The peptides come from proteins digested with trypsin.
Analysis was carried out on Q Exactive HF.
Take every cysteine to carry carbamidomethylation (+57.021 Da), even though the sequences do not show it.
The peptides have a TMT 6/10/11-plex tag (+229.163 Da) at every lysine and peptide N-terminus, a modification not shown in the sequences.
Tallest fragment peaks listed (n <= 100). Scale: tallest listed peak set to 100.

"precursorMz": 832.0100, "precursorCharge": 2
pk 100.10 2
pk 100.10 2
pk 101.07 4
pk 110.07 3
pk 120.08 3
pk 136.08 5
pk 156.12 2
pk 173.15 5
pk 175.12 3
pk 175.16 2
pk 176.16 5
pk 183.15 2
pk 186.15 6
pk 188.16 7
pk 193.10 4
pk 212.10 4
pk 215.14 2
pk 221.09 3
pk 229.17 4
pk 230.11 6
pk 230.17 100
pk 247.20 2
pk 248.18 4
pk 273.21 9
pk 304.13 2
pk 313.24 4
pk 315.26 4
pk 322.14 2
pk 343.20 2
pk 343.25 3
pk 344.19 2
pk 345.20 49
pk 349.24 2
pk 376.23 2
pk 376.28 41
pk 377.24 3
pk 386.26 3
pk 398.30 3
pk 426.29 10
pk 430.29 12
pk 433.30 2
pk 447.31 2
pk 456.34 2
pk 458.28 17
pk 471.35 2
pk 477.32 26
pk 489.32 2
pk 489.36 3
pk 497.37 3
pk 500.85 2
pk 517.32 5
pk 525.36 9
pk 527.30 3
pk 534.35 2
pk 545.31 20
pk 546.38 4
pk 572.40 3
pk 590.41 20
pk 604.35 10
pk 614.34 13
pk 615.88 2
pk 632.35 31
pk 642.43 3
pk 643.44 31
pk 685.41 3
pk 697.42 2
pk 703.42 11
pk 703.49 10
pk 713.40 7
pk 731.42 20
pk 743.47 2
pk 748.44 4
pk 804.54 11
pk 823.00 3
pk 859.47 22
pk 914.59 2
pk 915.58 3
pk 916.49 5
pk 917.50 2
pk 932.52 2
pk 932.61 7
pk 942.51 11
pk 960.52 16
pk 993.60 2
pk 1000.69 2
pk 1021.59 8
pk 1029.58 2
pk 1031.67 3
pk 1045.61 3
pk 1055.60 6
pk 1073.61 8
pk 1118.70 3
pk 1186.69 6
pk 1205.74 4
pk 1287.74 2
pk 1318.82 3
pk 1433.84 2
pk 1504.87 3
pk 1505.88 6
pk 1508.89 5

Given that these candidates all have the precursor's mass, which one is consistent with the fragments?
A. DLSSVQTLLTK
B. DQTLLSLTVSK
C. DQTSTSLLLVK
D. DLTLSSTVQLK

A, peptide DLSSVQTLLTK. Ion matches (b and y): 19 for A, 4 for B, 4 for C and 7 for D.

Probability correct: 0.99
Annotated peaks:
376.28 y_1
477.32 y_2
590.41 y_3
703.49 y_4
804.54 y_5
1031.67 y_7
1118.70 y_8
1205.74 y_9
1318.82 y_10
345.20 b_1
458.28 b_2
545.31 b_3
632.35 b_4
731.42 b_5
859.47 b_6
960.52 b_7
1073.61 b_8
1186.69 b_9
1287.74 b_10
572.40 y_3-H2O
914.59 y_6-H2O
527.30 b_3-H2O
614.34 b_4-H2O
713.40 b_5-H2O
942.51 b_7-H2O
1055.60 b_8-H2O
430.29 a_2
517.32 a_3
604.35 a_4
703.42 a_5
932.52 a_7
1045.61 a_8
823.00 parent-H2O++
212.10 QT-H2O internal
215.14 TL internal
230.11 QT internal
343.20 QTL internal
101.07 Q immonium
230.17 intact tag